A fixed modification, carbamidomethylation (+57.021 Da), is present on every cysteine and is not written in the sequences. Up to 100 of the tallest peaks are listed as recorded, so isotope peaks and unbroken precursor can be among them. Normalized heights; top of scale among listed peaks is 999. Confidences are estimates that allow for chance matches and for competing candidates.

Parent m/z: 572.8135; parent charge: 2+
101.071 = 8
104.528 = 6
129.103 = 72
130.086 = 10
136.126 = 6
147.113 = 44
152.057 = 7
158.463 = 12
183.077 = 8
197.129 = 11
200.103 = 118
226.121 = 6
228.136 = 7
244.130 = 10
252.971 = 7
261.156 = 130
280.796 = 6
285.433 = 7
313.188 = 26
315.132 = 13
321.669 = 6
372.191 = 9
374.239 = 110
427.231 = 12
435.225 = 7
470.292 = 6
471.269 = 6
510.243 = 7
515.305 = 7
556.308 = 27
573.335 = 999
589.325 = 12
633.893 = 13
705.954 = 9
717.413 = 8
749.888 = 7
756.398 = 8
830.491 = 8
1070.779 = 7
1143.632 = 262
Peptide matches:
1) DAQLKAEIEK - 90%
Molecular formula: C49H85N13O18
Theoretical neutral mass: 1143.6136 Da
Explained intensity: 11%
Backbone bonds with an ion: 6 of 9
Protein match: Septum site-determining protein MinC (minC, Q8XDN0)
Location: 83-92
Protein's organism: Escherichia coli
Order not fixed by the main ion series: A2-Q3, A6-E7, I8-E9
Fragment ions:
101.071 imm. Q
129.103 y1-H2O
130.086 y1-NH3
147.113 y1
315.132 b3
471.269 y8-NH3²⁺
515.305 y9²⁺
556.308 b5
589.325 y5
717.413 y6
756.398 b7
830.491 y7

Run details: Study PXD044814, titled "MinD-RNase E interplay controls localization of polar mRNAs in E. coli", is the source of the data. Biological source: Escherichia coli. Experimental condition: strain: chi1488 (minicell-producing); material: minicells (cell poles); extract: anti-GFP pull-down of MS2-GFP-bound RNA, on-bead tryptic digest. enzyme=trypsin. The measurements were made on Q Exactive Plus. Multiply charged fragments may be listed at their singly charged m/z, since the data were charge-deconvoluted.